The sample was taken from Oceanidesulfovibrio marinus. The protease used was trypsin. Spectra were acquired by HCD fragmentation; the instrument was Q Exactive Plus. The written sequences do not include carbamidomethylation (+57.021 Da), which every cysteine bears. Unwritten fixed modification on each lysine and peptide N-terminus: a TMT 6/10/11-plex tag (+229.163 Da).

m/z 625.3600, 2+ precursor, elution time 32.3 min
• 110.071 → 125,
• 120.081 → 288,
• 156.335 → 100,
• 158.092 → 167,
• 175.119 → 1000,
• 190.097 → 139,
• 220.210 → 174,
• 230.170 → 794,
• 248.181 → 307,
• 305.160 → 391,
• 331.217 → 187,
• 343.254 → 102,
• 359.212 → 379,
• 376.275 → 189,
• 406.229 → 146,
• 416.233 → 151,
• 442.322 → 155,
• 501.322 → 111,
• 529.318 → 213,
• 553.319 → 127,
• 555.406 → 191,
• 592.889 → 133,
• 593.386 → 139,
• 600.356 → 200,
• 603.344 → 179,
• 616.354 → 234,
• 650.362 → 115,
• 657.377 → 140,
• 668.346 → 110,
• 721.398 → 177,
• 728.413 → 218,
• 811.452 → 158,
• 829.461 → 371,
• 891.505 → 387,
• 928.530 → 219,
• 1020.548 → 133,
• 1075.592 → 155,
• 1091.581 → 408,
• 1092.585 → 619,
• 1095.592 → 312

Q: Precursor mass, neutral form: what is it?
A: The expression (m/z − 1.00728) × 2 evaluates to 1248.705 Da.

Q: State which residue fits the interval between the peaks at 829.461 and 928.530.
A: The spacing comes out at 99.069. That corresponds to valine (V), residue mass 99.068.

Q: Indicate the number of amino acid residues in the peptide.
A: It contains 10 residues.

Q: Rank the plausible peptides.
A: EGLAGATVFR, very high, 99%

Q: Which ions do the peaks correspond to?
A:
* 120.08 = F immonium
* 158.09 = y1-17
* 175.12 = y1
* 230.17 = tag ion
* 305.16 = y2-17
* 331.22 = a1
* 359.21 = b1
* 416.23 = b2
* 501.32 = a3
* 529.32 = b3
* 600.36 = b4
* 616.35 = prec-18^2
* 650.36 = y6
* 657.38 = b5
* 721.40 = y7
* 728.41 = b6
* 811.45 = b7-18
* 829.46 = b7
* 891.51 = y9
* 928.53 = b8
* 1075.59 = b9

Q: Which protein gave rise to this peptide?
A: DUF190 domain-containing protein (DQK91_07210, A0A6P1ZK95), residues 39 to 48.

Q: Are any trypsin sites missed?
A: None present.

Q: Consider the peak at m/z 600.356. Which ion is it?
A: m/z 600.356 represents b4, namely the first 4 residues (EGLA), charge 1+.